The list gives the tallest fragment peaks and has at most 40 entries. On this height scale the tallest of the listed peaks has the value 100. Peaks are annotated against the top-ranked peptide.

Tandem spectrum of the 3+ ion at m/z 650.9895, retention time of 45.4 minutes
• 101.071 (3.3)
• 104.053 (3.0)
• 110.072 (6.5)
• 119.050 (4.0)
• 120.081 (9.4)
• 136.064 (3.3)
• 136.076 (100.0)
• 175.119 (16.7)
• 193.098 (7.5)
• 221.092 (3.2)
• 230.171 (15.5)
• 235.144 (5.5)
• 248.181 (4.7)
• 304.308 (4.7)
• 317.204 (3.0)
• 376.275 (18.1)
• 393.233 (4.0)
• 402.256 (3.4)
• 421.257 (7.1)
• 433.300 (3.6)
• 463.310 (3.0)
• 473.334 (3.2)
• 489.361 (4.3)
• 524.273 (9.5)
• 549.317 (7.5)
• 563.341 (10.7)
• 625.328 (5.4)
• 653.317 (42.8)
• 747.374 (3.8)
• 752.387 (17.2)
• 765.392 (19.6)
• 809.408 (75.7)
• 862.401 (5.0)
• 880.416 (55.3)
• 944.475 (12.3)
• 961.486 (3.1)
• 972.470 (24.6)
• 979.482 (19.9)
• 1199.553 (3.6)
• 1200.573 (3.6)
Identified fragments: {"imm. Q": 101.071, "imm. M": 104.053, "imm. F": 120.081, "imm. Y": 136.076, "y1": 175.119, "GY-CO internal": 193.098, "GY internal": 221.092, "whole tag": 230.171, "b1": 393.233, "y3": 421.257, "b2": 524.273, "y4": 549.317, "a3": 625.328, "b3": 653.317, "y6-H2O": 747.374, "b4": 752.387, "y6": 765.392, "b5": 809.408, "y7-H2O": 862.401, "y7": 880.416, "a6": 944.475, "b6": 972.470, "y8": 979.482}
Peptide: [TMT6plex]-YMEVGYVDDTQFVR
Match probability: 0.99
Lower-ranked matches: none
Elemental formula: C85[13C]4H132N19[15N]O27S
Monoisotopic mass: 1949.9396 Da
Error: +3.6 ppm
Bonds covered: 11 of 13
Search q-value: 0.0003
Order not fixed by the main ion series: D9-T10, F12-V13

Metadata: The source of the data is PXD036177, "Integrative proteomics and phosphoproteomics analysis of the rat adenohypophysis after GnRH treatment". Biological source: Rattus norvegicus. Recorded for this sample: material: adenohypophysis; multiplexed conditions: negative control and GnRH (gonadorelin) treated. The digest was prepared with trypsin. Precursors were fragmented using HCD; instrument: Q Exactive HF.